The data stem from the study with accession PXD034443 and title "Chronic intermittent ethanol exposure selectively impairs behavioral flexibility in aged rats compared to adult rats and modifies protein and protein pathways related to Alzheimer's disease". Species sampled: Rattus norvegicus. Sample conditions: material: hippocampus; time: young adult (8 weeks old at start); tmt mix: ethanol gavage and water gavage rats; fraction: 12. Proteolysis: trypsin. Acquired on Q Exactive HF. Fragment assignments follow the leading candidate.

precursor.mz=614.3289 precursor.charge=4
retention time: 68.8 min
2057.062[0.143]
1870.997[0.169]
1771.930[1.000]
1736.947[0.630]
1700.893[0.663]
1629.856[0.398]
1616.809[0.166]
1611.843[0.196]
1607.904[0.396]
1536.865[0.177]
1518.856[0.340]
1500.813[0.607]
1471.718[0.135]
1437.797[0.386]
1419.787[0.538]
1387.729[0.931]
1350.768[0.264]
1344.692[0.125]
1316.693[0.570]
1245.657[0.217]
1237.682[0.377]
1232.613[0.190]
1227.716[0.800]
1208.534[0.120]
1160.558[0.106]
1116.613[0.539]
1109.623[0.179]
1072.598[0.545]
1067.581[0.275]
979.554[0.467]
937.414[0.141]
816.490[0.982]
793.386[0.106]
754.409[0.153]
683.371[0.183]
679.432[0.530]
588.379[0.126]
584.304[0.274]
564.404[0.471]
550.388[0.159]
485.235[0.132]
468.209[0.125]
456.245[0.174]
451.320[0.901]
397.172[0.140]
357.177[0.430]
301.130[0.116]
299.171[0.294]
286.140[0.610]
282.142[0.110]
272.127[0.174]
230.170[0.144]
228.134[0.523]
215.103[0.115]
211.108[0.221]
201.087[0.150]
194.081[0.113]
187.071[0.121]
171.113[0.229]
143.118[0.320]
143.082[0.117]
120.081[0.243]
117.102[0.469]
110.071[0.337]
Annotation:
y1	451.32
y2	564.40
y3	679.43
y4	816.49
y5	979.55
y6	1116.61
y7	1245.66
y8	1316.69
y9	1387.73
y10	1500.81
y11	1629.86
y12	1700.89
y13	1771.93
y14	1871.00
y16	2057.06
b2	228.13
b3	299.17
b6	584.30
b7	683.37
b8	754.41
b11	1067.58
y11-H2O	1611.84
b2-NH3	211.11
b3-NH3	282.14
AA internal	143.08
AV-CO internal	143.12
AV internal	171.11
DA internal	187.07
AE internal	201.09
VD internal	215.10
AVD internal	286.14
HY internal	301.13
AVDA internal	357.18
imm H	110.07
Call: VQAVDAVAAELAAEHYHDIK[TMTpro] (near certain)
Modifications: a TMTpro tag on K20
Formula: C103[13C]7H173N27[15N]2O34
Intensity explained: 63%
Bond coverage: 17 of 19
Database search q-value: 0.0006
From protein: Spectrin beta chain, non-erythrocytic 2 (Sptbn2, Q9QWN8)
Location: 481-500
Species: Rattus norvegicus
Neutral mass: 2453.286 Da